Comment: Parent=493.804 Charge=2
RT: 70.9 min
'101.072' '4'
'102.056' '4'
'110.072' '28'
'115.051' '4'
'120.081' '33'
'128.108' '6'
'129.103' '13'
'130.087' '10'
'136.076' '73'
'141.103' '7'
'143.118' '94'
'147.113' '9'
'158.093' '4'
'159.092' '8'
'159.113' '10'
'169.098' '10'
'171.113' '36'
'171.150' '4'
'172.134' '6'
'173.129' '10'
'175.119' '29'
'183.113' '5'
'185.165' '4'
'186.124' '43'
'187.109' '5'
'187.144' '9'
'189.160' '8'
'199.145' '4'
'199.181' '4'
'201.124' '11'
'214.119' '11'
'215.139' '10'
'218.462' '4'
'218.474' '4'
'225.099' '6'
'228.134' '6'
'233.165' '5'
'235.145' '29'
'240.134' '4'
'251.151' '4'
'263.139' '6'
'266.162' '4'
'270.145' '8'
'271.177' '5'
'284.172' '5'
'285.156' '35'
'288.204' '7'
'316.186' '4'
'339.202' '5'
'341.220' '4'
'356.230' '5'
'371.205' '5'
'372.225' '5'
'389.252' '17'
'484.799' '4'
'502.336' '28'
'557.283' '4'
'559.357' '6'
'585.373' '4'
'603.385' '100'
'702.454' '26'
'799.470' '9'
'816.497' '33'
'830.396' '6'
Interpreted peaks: 143.118 is a(2) | 158.093 is y(1)-NH3 | 171.113 is b(2) | 173.129 is internal-VT-CO | 175.119 is y(1) | 183.113 is internal-VT-H2O | 186.124 is internal-NV-CO | 187.144 is internal-TL-CO | 201.124 is internal-VT | 214.119 is internal-NV | 215.139 is internal-TL | 228.134 is internal-LN | 271.177 is y(2)-NH3 | 285.156 is b(3) | 288.204 is y(2) | 316.186 is internal-TLT | 372.225 is y(3)-NH3 | 389.252 is y(3) | 484.799 is p-H2O²⁺ | 502.336 is y(4) | 585.373 is y(5)-H2O | 603.385 is y(5) | 702.454 is y(6) | 799.470 is y(7)-NH3 | 816.497 is y(7)
Peptide call: GLNVTLTIR [99%]
Monoisotopic mass: 985.5920 Da | Intensity explained: 60% | Bonds covered: 7 of 8 | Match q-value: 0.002 | Termini: one end was not made by the enzyme | Residues the ladder does not order: G1-L2

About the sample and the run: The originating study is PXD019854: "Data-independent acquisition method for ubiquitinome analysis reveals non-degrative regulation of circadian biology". Organism(s): Homo sapiens. Recorded for this sample: strain: U2OS; material: cells; treatment: MG132 (proteasome inhibitor); dose: 10 µM; time: 4 h; medium: DMEM with 10% fetal bovine serum; extract: diGly (K-ε-GG) antibody enrichment; fraction: pool P2. Cleavage enzyme: trypsin. Spectra were acquired by HCD fragmentation; the instrument was Q Exactive.